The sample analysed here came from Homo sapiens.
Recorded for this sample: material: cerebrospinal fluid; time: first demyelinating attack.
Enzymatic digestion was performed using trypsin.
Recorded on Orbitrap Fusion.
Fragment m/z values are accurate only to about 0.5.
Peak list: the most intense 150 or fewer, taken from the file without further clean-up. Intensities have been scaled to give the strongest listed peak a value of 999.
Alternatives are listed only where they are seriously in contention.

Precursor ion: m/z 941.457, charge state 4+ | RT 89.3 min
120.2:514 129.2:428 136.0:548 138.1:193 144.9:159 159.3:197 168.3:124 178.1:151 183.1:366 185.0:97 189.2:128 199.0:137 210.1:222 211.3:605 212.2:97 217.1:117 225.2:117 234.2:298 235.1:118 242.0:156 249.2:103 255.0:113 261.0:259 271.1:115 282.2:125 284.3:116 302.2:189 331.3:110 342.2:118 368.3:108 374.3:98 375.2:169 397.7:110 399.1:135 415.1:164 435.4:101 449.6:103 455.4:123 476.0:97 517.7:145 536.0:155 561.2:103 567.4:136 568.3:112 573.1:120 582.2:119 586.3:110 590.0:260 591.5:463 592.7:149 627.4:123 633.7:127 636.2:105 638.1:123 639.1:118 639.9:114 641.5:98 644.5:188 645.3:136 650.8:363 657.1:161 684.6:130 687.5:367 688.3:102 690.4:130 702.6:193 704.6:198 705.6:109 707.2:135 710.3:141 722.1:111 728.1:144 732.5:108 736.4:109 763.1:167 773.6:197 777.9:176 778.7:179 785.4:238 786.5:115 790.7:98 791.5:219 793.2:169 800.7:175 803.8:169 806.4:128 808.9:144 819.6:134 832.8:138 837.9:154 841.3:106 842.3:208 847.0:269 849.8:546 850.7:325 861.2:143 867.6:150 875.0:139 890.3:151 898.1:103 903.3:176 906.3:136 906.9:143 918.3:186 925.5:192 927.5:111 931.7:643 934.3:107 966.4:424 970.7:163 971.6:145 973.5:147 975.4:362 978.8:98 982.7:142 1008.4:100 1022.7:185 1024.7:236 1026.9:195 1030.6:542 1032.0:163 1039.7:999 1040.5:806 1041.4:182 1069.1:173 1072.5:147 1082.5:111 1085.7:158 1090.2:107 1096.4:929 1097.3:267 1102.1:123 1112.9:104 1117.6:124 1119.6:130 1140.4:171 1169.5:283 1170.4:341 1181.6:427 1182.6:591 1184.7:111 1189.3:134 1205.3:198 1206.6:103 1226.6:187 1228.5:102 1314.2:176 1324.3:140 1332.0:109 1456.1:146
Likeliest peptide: TRYDILYHTDFESGYSEIFLMPLWTSYTVSK (99%)
Theoretical neutral mass: 3761.7964 Da; Explained intensity: 27%; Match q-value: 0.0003; Protein match: Autotaxin (ENPP2, Q13822)
Fragment ions:
* 120.2 = imm(F)
* 129.2 = y1-H2O
* 136.0 = imm(Y)
* 159.3 = imm(W)
* 211.3 = b3++
* 234.2 = y2
* 591.5 = y10++
* 785.4 = y7
* 786.5 = y7 isotope
* 849.8 = b14++
* 925.5 = b7
* 931.7 = b15++ or b23+++
* 975.4 = b16++
* 1030.6 = b17-H2O++
* 1039.7 = b17++
* 1096.4 = b18++
* 1181.6 = y10